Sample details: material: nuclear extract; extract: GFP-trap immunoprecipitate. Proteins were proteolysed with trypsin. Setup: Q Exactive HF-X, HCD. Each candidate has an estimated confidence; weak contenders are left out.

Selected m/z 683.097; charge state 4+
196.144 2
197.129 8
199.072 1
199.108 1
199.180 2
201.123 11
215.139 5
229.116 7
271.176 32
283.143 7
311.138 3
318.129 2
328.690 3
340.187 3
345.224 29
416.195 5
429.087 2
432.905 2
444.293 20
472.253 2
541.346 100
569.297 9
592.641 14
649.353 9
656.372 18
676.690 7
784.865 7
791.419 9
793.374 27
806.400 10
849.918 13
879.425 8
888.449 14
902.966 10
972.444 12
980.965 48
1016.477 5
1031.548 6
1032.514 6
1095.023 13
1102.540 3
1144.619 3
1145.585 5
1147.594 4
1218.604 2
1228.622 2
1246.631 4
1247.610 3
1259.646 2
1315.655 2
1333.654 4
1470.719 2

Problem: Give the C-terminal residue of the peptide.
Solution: Arginine [R].

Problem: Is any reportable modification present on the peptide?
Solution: No modification to report.

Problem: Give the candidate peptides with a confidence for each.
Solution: WMLRQETSLTSHDLFDIDPVVAR
Chance of being right: 0.99

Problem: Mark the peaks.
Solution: y5 = 541.346, b16(2+) = 980.965, y5(2+) = 271.176, y3 = 345.224, b13(2+) = 793.374, y4 = 444.293, y6 = 656.372, b14(2+) = 849.918, b18(2+) = 1095.023, b16-17(2+) = 972.444, int. SL = 201.123, b4-18 = 569.297, int. PV = 197.129, b13-17(2+) = 784.865, int. DL = 229.116, y9 = 1031.548, int. LT = 215.139, b9 = 1145.585, b10 = 1246.631, b11 = 1333.654, y6(2+) = 328.690, b2 = 318.129, b10-18 = 1228.622, b11-18 = 1315.655, b12 = 1470.719

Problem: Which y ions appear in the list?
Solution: y3, y4, y5, y6 and y9.

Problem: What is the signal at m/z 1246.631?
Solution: It is b10 at m/z 1246.631: the first 10 residues (WMLRQETSLT), charge 1+.